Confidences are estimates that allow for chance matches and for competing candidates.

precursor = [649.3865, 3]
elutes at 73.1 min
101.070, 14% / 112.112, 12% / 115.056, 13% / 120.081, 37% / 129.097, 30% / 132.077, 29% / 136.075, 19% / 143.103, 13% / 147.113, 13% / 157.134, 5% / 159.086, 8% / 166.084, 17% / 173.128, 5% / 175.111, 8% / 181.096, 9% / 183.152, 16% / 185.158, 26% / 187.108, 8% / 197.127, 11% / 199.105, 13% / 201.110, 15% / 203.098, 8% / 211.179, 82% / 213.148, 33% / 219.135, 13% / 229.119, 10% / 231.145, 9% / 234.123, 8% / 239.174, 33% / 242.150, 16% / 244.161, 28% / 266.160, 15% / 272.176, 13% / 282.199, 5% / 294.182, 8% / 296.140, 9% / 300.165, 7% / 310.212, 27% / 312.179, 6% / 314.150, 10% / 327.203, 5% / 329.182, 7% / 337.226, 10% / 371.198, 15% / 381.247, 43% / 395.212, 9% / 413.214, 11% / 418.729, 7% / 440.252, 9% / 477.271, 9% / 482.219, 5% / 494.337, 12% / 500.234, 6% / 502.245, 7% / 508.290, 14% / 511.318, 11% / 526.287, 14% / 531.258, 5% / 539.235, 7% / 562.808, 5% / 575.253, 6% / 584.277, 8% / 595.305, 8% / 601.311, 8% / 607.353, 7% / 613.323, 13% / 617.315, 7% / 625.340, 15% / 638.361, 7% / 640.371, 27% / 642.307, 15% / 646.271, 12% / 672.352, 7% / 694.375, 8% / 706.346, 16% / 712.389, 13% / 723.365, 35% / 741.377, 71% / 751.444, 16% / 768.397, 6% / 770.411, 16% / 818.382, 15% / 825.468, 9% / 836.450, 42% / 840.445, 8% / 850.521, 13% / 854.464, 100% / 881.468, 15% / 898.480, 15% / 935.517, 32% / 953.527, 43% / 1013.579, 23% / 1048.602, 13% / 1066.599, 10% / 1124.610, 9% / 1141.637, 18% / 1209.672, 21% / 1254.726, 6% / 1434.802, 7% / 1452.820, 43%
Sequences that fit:
1. [Delta:H(2)C(2)]-IVAALPTIQYVLEHKPK: fairly confident, 90%
PTMs: an acetaldehyde adduct on the N-terminus
Calculated mass: 1945.1401 Da
Bond coverage: 12 of 16
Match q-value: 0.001
Order taken from the database: I1-V2, P6-T7, E13-K15
Assignments:
  101.070 imm. Q
  112.112 a1
  136.075 imm. Y
  147.113 y1
  211.179 a2
  239.174 b2
  242.150 int(VAA)
  244.161 y2
  310.212 b3
  381.247 b4
  440.252 int(PTIQ)
  494.337 b5
  508.290 int(LEHK)
  562.808 y9-NH3²⁺
  638.361 y5
  751.444 y6
  850.521 y7
  1013.579 y8
  1124.610 y9-NH3
  1141.637 y9
  1254.726 y10
  1434.802 y12-H2O
  1452.820 y12

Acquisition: The sample was digested using trypsin.